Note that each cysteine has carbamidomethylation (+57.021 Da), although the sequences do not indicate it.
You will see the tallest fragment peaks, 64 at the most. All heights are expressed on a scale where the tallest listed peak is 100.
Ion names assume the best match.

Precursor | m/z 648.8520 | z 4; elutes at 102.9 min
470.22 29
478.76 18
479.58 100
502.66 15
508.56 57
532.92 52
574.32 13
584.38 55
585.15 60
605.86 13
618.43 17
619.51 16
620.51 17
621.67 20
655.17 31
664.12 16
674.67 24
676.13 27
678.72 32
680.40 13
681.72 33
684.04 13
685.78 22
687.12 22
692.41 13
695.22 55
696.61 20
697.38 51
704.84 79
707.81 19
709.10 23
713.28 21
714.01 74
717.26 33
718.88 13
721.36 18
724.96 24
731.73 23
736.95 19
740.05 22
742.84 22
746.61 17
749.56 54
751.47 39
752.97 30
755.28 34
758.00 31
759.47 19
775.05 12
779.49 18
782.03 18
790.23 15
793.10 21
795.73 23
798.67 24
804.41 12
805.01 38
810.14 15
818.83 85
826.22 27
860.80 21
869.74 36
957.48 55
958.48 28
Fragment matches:
618.43,y5
957.48,y8 +PEL
869.74,y16++
620.51,b12++
664.12,b13++ +S
508.56,b15+++ +VP
818.83,b16++ +L
958.48,y8 M+1
Interpretation: DVKSPEKAIATVSVPLPELLHEGY (prob. 99%)
Mods: none; Molecular formula: C118H190N28O37; Calculated mass: 2591.3847 Da; Precursor error: -2.2 ppm; Explained intensity: 16%; Backbone bonds with an ion: 6 of 23; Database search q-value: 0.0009; Organism: Schizosaccharomyces pombe; Precursor neutral mass: 2591.379 Da; Order taken from the database: D1-A8, I9-V12, V14-P15, P17-L19, L20-Y24

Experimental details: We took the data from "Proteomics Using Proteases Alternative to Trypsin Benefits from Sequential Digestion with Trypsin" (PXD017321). The sample derives from Schizosaccharomyces pombe OY26. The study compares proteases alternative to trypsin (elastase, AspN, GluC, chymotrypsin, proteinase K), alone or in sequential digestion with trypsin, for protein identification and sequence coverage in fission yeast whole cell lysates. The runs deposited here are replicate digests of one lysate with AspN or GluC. The sample: strain: oy26; material: whole cell lysate; extract: in-gel digest with AspN. The digesting enzyme was Asp-N. These are CID spectra acquired on LTQ Orbitrap Elite. Fragment masses are of low resolution, good to about 0.5 m/z.